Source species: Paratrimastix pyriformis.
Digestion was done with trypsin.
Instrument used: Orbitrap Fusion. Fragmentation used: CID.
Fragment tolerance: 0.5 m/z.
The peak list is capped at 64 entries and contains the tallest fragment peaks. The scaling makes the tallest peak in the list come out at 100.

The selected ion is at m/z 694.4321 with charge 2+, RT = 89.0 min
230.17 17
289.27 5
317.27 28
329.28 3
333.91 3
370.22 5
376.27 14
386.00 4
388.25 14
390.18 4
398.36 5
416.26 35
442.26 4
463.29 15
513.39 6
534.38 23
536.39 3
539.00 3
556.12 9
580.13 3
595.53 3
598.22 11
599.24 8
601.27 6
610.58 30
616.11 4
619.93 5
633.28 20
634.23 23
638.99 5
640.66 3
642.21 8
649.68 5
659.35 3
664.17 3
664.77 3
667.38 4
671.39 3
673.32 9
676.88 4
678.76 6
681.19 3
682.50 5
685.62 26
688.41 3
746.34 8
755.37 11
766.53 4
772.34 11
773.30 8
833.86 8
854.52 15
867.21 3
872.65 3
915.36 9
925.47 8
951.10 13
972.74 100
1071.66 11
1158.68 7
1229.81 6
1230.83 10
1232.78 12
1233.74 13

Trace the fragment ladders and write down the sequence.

Precursor (2+) at m/z 694.4321: neutral mass 1386.850 Da.

We read the y series from the C-terminus, starting from water plus a proton (19.018):
y1 376.27: +357.25 = K(+229.16)
y2 463.29: +87.02 = S
y3 534.38: +71.09 = A
y4 633.28: +98.90 = V
y ion 972.74: +339.46 = an unassigned stretch
y ion 1071.66: +98.92 = V
What remains between the final y ion and the whole peptide (MH+)? 316.20 = S with the terminal +229.16

b series, N-terminal end first, starting from the mass of a proton (1.007):
b1 317.27: +316.26 = S with the terminal +229.16
b2 416.26: +98.99 = V
b3 513.39: +97.13 = P
b5 755.37: +241.98 = a gap that fits E + L/I, or N + Q (order open)
b6 854.52: +99.15 = V
b7 925.47: +70.95 = A
Delta mass, final b ion to full peptide (MH+ minus water): 444.38 = a gap that fits K(+229.16) + S (order open)

So far the sequence reads [TMT6plex]-SVP<gap 241.98>VASK[TMT6plex], with masses in place of the unread parts.

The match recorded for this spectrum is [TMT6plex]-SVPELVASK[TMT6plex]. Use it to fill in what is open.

241.98 Da is EL, whose residues add up to 242.127.
Calculated mass 1386.849 Da; observed 1386.850 Da.

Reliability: 99%
Peak identities: a1 at 289.27 | b1 at 317.27 | y1 at 376.27 | a2 at 388.25 | b2-H2O at 398.36 | b2 at 416.26 | y2 at 463.29 | b3 at 513.39 | y3 at 534.38 | y8^2 at 536.39 | y4 at 633.28 | precursor-H2O^2 at 685.62 | b5 at 755.37 | b6 at 854.52 | b7 at 925.47 | y7 at 972.74 | y8 at 1071.66